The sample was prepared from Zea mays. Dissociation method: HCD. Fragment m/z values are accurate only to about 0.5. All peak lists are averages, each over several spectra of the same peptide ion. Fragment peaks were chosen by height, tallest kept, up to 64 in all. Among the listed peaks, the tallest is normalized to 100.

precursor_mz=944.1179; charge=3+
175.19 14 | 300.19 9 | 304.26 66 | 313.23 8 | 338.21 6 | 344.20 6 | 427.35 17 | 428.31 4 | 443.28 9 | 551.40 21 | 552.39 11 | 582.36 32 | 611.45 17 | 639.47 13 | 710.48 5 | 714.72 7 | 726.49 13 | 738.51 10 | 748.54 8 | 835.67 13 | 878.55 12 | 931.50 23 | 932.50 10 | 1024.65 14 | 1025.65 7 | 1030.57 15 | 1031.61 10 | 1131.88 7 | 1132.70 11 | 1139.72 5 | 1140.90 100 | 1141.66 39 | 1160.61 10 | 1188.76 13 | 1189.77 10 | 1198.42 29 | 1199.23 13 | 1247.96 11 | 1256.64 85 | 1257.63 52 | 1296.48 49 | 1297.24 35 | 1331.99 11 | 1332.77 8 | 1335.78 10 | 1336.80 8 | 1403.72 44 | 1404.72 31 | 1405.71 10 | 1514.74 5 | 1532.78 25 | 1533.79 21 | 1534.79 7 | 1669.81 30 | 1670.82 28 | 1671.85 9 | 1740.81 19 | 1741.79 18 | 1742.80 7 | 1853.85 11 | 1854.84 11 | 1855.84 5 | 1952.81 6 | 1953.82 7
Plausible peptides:
- PAAPVDPMVVLAHEFPEVSFDYDER (prob. 99%)
Modifications: none; Molecular formula: C129H188N30O40S; Monoisotopic mass: 2829.3320 Da; Share of listed intensity explained: 69%; Cleavages seen: 17 of 24; Order not shown by the fragments: P1-A2, P7-V9, P16-E17, S19-D21, Y22-D23
Fragment ions: 175.19 y1; 304.26 y2; 551.40 b6; 582.36 y4; 714.72 b14^2; 835.67 y13^2; 878.55 b9; 931.50 y7; 932.50 y7 isotope; 1030.57 y8; 1031.61 y8 isotope; 1140.90 y19^2; 1198.42 y20^2; 1247.96 y21^2; 1256.64 y10; 1257.63 y10 isotope; 1296.48 y22^2; 1331.99 y23^2; 1403.72 y11; 1404.72 y11 isotope; 1514.74 y12-18; 1532.78 y12; 1533.79 y12 isotope; 1669.81 y13; 1670.82 y13 isotope; 1740.81 y14; 1741.79 y14 isotope; 1853.85 y15; 1854.84 y15 isotope; 1952.81 y16; 1953.82 y16 isotope